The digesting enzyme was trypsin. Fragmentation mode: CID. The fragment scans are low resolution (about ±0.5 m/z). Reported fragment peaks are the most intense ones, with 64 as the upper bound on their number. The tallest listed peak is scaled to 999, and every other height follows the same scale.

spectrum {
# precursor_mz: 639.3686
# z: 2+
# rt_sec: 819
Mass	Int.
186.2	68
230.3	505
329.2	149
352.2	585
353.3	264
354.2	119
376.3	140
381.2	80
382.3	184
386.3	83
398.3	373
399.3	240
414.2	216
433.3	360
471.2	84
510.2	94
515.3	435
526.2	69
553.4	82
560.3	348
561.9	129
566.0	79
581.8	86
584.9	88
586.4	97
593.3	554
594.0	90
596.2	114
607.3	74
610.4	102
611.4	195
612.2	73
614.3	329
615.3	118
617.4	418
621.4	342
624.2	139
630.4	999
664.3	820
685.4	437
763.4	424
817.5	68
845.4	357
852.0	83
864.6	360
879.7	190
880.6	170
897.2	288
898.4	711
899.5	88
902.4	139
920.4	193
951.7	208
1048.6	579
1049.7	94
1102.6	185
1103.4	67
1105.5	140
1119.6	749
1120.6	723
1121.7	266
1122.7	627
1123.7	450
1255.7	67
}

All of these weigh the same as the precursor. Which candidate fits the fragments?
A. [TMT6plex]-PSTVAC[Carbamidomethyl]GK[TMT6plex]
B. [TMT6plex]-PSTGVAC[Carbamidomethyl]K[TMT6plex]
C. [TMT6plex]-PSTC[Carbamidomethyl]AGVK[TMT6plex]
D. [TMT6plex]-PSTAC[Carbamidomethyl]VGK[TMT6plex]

Answer A: [TMT6plex]-PSTVAC[Carbamidomethyl]GK[TMT6plex].

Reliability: high
Identified fragments:
| m/z | ion |
|---|---|
| 376.3 | y_1+ |
| 433.3 | y_2+ |
| 593.3 | y_3+ |
| 664.3 | y_4+ |
| 763.4 | y_5+ |
| 382.3 | y_5++ |
| 864.6 | y_6+ |
| 414.2 | b_2+ |
| 515.3 | b_3+ |
| 614.3 | b_4+ |
| 685.4 | b_5+ |
| 845.4 | b_6+ |
| 902.4 | b_7+ |
| 386.3 | a_2+ |
| 586.4 | a_4+ |
| 817.5 | a_6+ |
| 630.4 | prec-H2O++ |
| 615.3 | b_4+ M+1 |